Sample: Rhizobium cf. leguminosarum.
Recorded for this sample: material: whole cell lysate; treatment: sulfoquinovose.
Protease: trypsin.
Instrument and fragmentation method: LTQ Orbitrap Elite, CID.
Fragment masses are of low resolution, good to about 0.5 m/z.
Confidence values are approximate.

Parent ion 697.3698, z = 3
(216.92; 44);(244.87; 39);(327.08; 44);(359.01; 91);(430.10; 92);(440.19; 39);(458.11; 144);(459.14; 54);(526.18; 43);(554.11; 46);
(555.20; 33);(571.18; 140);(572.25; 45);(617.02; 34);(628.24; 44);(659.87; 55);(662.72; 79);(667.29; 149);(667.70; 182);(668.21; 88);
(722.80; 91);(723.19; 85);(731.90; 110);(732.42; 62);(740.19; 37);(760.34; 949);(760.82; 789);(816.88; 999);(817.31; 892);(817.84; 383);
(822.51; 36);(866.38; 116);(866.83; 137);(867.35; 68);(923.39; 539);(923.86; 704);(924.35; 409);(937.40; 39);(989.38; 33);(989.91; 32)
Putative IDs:
1) IMNVIGEPVDEAGPLVTAHK | 99%
Mods: none; Calculated monoisotopic mass: 2089.0878 Da; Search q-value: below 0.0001; Neutral mass: 2089.088 Da; Order taken from the database: I1-M2, P8-A12, G13-K20
Fragment ions:
216.92,a2
244.87,b2
359.01,b3
430.10,a4
440.19,b4-H2O
458.11,b4
459.14,b4 isotope
554.11,b5-NH3
571.18,b5
572.25,b5 isotope
628.24,b6
667.70,y13++
722.80,y14-H2O++
731.90,y14++
740.19,b7-NH3
760.34,y15++
816.88,y16++
822.51,y8
866.83,y17++
923.86,y18++